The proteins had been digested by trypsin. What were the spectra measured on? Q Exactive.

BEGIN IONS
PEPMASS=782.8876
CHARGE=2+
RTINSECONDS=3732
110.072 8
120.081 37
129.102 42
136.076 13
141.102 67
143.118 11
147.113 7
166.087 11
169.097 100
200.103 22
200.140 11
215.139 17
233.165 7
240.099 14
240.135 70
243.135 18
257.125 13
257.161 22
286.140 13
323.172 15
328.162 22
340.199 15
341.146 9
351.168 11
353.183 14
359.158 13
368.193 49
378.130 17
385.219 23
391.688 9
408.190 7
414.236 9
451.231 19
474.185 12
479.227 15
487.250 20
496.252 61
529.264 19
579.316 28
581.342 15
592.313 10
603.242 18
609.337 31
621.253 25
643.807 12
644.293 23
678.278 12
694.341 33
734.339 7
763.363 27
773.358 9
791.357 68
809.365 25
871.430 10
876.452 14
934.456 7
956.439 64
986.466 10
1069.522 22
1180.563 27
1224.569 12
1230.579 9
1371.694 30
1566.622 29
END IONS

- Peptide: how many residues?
  The peptide is 14 residues long.

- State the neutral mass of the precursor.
  It is 1563.761 Da, since (m/z − 1.00728) × 2 gives that value.

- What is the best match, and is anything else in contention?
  {"PAAQQIFDDKDGLF": "very strong"}

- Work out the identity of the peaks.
  y1 = 166.087; y5 = 579.316; y6 = 694.341; y7 = 809.365; y8 = 956.439; y9 = 1069.522; b2 = 169.097; b3 = 240.135; b4 = 368.193; b5 = 496.252; b6 = 609.337; b8 = 871.430; b9 = 986.466; b12++ = 643.807; y7-H2O = 791.357; y10-NH3 = 1180.563; b4-NH3 = 351.168; b5-NH3 = 479.227; b6-NH3 = 592.313; a2 = 141.102; a4 = 340.199; a6 = 581.342; internal-AQ = 200.103; internal-QQ = 257.125; internal-DGL = 286.140; internal-AQQ = 328.162; internal-DDK = 359.158; internal-FDD = 378.130; internal-KDGL = 414.236; internal-DDKD = 474.185; imm(F) = 120.081